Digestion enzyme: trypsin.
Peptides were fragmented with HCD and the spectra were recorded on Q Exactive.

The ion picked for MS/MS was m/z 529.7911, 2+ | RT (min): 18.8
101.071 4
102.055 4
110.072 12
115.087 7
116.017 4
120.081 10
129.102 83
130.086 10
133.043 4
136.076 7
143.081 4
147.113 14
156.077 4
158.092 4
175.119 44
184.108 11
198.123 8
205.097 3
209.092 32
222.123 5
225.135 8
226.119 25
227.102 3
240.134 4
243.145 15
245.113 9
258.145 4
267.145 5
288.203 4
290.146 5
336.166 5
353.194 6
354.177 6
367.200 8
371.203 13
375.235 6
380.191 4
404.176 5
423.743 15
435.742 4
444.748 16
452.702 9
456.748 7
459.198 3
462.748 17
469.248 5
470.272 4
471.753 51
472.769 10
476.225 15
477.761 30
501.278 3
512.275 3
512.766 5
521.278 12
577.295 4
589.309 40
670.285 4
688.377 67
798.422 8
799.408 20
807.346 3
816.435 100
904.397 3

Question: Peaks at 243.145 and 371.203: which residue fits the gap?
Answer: The step is 128.058; glutamine (Q) has residue mass 128.059 and matches it.

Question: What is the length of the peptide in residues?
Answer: It contains 8 residues.

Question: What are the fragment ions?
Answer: 175.119: y1 +R, 290.146: y2 +D, 476.225: y3 +W, 589.309: y4 +L, 688.377: y5 +V, 816.435: y6 +Q, 472.769: y7^2 +K, 243.145: b2 +NK, 371.203: b3 +Q, 470.272: b4 +V, 158.092: y1-NH3, 459.198: y3-NH3, 798.422: y6-H2O, 799.408: y6-NH3, 225.135: b2-H2O, 226.119: b2-NH3, 353.194: b3-H2O, 354.177: b3-NH3, 521.278: precursor-NH3^2, 101.071: Imm-Q

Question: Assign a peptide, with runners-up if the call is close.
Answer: NKQVLWDR (confidence 0.99)

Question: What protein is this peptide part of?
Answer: Signal transducer and activator of transcription 1-alpha/beta (STAT1, P42224), residues 297 to 304.